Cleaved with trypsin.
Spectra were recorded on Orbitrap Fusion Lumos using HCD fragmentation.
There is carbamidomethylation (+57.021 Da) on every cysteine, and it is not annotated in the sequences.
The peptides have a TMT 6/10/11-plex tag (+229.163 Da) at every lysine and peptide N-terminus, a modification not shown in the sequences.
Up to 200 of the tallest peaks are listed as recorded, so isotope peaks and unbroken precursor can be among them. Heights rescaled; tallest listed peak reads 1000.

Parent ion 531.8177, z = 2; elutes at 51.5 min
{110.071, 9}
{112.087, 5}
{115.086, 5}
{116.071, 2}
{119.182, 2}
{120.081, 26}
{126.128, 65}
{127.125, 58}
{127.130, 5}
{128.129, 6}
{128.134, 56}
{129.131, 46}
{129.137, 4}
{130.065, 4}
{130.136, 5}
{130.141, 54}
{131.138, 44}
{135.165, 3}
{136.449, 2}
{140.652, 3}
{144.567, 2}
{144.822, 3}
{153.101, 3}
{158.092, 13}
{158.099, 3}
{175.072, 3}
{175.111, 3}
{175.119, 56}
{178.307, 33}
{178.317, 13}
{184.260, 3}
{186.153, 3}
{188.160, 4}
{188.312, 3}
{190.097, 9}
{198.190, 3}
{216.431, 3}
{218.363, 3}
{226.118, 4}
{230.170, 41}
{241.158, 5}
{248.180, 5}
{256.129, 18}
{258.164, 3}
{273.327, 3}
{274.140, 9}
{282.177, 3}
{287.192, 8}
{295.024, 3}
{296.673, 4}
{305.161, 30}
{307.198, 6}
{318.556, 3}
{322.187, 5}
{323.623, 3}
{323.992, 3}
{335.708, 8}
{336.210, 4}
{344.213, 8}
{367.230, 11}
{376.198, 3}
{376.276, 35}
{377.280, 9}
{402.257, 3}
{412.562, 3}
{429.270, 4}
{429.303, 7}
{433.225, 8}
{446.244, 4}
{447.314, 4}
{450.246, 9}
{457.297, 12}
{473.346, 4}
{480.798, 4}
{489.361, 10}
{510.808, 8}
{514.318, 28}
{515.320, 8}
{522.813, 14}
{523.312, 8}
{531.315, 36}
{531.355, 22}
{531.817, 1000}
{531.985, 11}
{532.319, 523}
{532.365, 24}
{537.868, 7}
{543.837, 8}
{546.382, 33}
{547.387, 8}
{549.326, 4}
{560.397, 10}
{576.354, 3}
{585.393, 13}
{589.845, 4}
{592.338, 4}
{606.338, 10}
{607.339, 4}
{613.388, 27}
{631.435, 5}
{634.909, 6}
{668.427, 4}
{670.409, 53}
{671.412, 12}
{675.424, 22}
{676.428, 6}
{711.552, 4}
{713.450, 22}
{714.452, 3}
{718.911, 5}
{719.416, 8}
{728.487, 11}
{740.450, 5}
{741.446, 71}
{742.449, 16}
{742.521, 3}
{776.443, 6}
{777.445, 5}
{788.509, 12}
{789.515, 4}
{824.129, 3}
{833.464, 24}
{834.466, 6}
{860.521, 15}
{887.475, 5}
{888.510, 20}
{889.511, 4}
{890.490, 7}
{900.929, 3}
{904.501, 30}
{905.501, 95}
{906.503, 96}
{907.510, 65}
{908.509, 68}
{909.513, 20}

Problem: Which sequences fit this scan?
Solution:
#1 GGLGVGAFR, probability 0.99

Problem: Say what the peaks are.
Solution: 531.817: prec²⁺ | 532.319: prec²⁺ isotope | 741.446: b7 | 126.128: reporter ion | 127.125: reporter ion | 175.119: y1 | 128.134: reporter ion | 130.141: reporter ion | 670.409: b6 | 129.131: reporter ion | 131.138: reporter ion | 230.170: cleaved tag | 305.161: y2-NH3 | 514.318: b4 | 613.388: b5 | 120.081: imm(F) | 713.450: a7 | 888.510: b8 | 742.449: b7 isotope | 860.521: a8 | 522.813: prec-H2O²⁺ | 585.393: a5 | 158.092: y1-NH3 | 671.412: b6 isotope | 457.297: b3 | 606.338: y6 | 450.246: y4 | 515.320: b4 isotope | 523.312: prec-H2O²⁺ isotope | 719.416: y7 | 287.192: b1 | 344.213: b2 | 429.303: a3 | 776.443: y8 | 128.129: reporter ion | 112.087: imm(R-NH3) | 127.130: reporter ion | 322.187: y2 | 130.136: reporter ion | 777.445: y8 isotope | 889.511: b8 isotope | 129.137: reporter ion | 607.339: y6 isotope | 714.452: a7 isotope | 376.198: y3-NH3

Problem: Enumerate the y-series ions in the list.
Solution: y1, y2, y4, y6, y7 and y8.